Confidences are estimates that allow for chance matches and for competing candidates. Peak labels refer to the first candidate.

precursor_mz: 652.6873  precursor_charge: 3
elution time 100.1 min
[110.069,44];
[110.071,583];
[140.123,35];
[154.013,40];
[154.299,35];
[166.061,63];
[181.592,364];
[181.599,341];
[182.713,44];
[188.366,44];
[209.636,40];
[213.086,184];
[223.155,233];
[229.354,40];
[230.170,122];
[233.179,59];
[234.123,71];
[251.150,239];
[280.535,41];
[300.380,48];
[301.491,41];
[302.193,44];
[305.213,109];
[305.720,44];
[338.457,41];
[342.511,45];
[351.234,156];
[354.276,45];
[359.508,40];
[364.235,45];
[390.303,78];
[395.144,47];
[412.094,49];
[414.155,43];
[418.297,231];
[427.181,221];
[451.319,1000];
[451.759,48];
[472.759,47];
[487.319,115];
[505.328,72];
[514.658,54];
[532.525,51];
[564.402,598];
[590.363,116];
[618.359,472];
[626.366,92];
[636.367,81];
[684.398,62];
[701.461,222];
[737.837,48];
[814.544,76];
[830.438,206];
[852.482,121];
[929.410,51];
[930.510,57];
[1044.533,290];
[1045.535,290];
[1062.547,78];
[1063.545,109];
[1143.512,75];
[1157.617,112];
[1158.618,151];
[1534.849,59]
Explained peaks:
- 110.071: imm. H
- 213.086: internal PD
- 223.155: internal LH-CO
- 251.150: internal LH
- 305.213: whole tag
- 351.234: y3++
- 364.235: internal LHI
- 390.303: a1
- 418.297: b1
- 427.181: internal PDVD
- 451.319: y1
- 487.319: b2-H3PO4
- 564.402: y2
- 618.359: b3-H3PO4
- 701.461: y3
- 814.544: y4
- 830.438: b5-H3PO4
- 1044.533: b7-H3PO4
- 1045.535: b7-H3PO4 13C
- 1157.617: b8-H3PO4
- 1158.618: b8-H3PO4 13C
Top hit: [TMTpro]-IS[Phospho]MPDVDLHIK[TMTpro], 50% / [TMTpro]-IS[Phospho]MPDVDLHLK[TMTpro], 50%
I/L variants: identical fragment masses.
Precursor neutral mass: 1955.040 Da

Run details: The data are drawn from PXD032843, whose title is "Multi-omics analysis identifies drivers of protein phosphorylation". The sample analysed here came from Mus musculus. The sample: strain: Collaborative Cross strains (mixed in multiplex); material: heart; treatment: fasted 6 hours; extract: Fe-NTA phosphopeptide enrichment; multiplexed samples: male and female mice of 58 Collaborative Cross strains plus pooled reference. Enzyme: trypsin. The fragmentation method was HCD.